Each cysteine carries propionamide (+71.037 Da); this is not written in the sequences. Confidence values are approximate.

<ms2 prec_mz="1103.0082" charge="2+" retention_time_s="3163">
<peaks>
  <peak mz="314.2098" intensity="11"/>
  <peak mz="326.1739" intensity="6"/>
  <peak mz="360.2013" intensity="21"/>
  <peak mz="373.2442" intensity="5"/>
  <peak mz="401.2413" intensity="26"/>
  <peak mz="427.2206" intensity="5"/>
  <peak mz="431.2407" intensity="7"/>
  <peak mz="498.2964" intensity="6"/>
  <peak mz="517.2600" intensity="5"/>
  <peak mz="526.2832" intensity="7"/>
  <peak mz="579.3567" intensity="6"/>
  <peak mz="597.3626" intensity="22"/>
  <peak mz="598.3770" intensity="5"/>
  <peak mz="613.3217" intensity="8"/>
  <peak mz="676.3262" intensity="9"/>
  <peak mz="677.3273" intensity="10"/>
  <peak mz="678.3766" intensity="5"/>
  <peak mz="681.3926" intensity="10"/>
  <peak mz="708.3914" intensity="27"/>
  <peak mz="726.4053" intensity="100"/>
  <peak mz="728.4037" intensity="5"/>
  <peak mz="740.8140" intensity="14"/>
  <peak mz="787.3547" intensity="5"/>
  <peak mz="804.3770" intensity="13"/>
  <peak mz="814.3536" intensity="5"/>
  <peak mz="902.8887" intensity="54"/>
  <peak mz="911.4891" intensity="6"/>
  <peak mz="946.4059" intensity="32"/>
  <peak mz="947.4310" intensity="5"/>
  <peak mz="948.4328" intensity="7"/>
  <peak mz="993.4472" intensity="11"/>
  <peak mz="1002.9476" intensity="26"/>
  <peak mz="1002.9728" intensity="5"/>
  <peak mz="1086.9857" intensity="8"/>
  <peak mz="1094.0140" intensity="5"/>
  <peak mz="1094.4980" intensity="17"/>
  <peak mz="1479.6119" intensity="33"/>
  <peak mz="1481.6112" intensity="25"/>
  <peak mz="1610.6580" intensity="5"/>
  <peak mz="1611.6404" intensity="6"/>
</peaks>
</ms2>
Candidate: TVLSPVEPSCEGMQCAAGQR (0.99)
PTMs: only the fixed ones
Formula: C89H149N27O32S3
Monoisotopic mass: 2204.0024 Da
Mass error: -0.3 ppm
Intensity explained: 73%
Bond coverage: 10 of 19
Protein's organism: Homo sapiens
Fragment matches:
mz,ion
360.2013,y3
431.2407,y4
676.3262,y6
804.3770,y7
1479.6119,y13
902.8887,y16 2+
946.4059,y17 2+
1002.9476,y18 2+
314.2098,b3
401.2413,b4
498.2964,b5
597.3626,b6
726.4053,b7
787.3547,y7-NH3
579.3567,b6-H2O
708.3914,b7-H2O
373.2442,a4
1094.0140,p-H2O 2+
1094.4980,p-NH3 2+
326.1739,int(PVE)

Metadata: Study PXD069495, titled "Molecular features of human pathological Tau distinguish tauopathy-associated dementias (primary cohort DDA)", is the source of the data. In terms of species, the sample is from Homo sapiens. Recorded for this sample: material: cerebral cortex; clinical group: Alzheimer disease; extract: sarkosyl-insoluble fraction. The proteins underwent trypsin digestion. The mass spectrometer used for acquisition was timsTOF Pro.